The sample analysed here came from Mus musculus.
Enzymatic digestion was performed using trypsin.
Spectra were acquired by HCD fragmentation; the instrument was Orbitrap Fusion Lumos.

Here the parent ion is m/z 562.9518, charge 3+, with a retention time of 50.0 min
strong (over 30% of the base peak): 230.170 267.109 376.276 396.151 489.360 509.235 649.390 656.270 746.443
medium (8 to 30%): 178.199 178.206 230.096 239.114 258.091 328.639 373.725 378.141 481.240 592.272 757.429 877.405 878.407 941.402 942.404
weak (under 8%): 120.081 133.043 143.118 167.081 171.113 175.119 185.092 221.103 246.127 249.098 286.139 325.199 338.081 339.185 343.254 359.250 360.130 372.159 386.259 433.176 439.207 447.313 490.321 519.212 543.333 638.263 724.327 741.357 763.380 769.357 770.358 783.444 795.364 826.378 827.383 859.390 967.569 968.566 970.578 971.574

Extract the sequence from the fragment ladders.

The 3+ precursor ion, m/z 562.9518, has neutral mass 1685.834 Da.

y ions, from the C-terminus, starting at water plus a proton (19.018):
y1 376.276: +357.258 = K(+229.16)
y2 489.360: +113.084 = L/I
y3 649.390: +160.030 = C(+57.02)
y4 746.443: +97.053 = P
Beyond the last y ion, up to the whole peptide (MH+): 940.40 = residues not identified by this step

From the N-terminus, the b series, with one proton (1.007) as its origin:
b2 267.109: +266.102 = possibly E + H (order not shown)
b3 396.151: +129.042 = E
b4 509.235: +113.084 = L/I
b5 656.270: +147.035 = M(+15.99)
b6 769.357: +113.087 = L/I
b7 826.378: +57.021 = G
b8 941.402: +115.024 = D

Combined: <gap 266.102>ELM[+15.9949]LGDPC[+57.0215]LK[+229.1629]. These steps give only the mass of each gap. L is written for L/I.

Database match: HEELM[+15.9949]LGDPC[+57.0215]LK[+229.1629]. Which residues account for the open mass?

266.102 Da is HE, whose residues add up to 266.102.
The peptide's calculated mass is 1685.832 Da.

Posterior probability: 0.99
Peak annotations: 133.043 (immonium C(cam)), 143.118 (int. LG-28), 171.113 (int. LG), 230.096 (int. PC[+57.0215]-28), 230.170 (intact tag), 239.114 (a2), 249.098 (b2-18), 258.091 (int. PC[+57.0215]), 267.109 (b2), 286.139 (int. LGD), 325.199 (y3^2), 328.639 (b5^2), 359.250 (y1-17), 373.725 (y4^2), 376.276 (y1), 378.141 (b3-18), 396.151 (b3), 433.176 (int. M[+15.9949]LGD), 481.240 (a4), 489.360 (y2), 509.235 (b4), 519.212 (int. EELM[+15.9949]), 592.272 (b5-64), 638.263 (b5-18), 649.390 (y3), 656.270 (b5), 741.357 (a6), 746.443 (y4), 769.357 (b6), 826.378 (b7), 877.405 (b8-64), 941.402 (b8)